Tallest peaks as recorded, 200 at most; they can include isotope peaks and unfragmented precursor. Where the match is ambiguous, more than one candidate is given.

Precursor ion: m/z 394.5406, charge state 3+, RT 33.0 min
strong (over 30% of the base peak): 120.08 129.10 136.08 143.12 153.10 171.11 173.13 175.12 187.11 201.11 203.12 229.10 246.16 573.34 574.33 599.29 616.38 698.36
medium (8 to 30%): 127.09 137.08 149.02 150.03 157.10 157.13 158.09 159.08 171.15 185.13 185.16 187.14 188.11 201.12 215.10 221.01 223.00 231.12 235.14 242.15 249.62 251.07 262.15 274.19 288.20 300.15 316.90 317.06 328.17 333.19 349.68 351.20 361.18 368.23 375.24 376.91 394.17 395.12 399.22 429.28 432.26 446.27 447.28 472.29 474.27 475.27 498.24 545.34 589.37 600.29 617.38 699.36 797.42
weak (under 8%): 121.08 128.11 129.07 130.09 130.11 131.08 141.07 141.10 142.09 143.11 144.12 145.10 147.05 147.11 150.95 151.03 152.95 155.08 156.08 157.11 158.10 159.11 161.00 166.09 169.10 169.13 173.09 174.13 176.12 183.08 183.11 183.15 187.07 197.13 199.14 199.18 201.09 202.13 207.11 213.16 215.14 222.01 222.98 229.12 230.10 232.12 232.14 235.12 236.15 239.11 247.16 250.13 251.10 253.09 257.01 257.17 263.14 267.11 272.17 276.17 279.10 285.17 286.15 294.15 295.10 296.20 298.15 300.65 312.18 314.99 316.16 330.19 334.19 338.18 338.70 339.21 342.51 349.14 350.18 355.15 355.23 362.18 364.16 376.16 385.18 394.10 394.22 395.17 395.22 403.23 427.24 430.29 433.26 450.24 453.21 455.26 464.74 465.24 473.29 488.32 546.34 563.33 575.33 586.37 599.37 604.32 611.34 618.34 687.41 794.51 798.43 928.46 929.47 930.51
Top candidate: GVPMVVTHDAR 99%
Bonds covered: 9 of 10; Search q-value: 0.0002; Neutral mass: 1180.600 Da; Order not shown by the fragments: G1-V2
Matched peaks: a(2) = 129.10 | y(1) = 175.12 | y(2) = 246.16 | y(6) = 698.36 | y(5) = 599.29 | y(7) = 797.42 | y(5) 2+ = 300.15 | int. VPM = 328.17 | y(4) = 498.24 | y(3) = 361.18 | y(1)-NH3 = 158.09 | b(2) = 157.10 | y(5) M+1 = 600.29 | y(6) M+1 = 699.36 | y(6) 2+ = 349.68 | y(4) 2+ = 249.62 | y(7) 2+ = 399.22 | y(7) M+1 = 798.43 | y(8) = 928.46 | a(2) M+1 = 130.11 | int. VTH = 338.18 | y(8) 2+ = 464.74 | y(5) 2+ M+1 = 300.65 | y(9) 3+ = 342.51 | y(1) M+1 = 176.12 | y(1)-H2O = 157.11 | int. VPMV = 427.24 | y(2) M+1 = 247.16 | y(4) 2+ M+1 = 250.13 | y(3) M+1 = 362.18 | y(8) M+1 = 929.47 | y(8) 2+ M+1 = 465.24 | int. VTHD = 453.21 | y(6) 2+ M+1 = 350.18

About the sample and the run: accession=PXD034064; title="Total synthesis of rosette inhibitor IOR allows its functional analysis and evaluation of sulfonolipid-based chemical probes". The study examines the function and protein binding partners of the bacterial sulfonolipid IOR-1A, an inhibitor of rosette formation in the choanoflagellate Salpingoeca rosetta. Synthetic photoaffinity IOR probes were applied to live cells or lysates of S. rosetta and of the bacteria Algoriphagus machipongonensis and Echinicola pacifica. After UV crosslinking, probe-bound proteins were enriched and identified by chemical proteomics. Digestion was done with trypsin.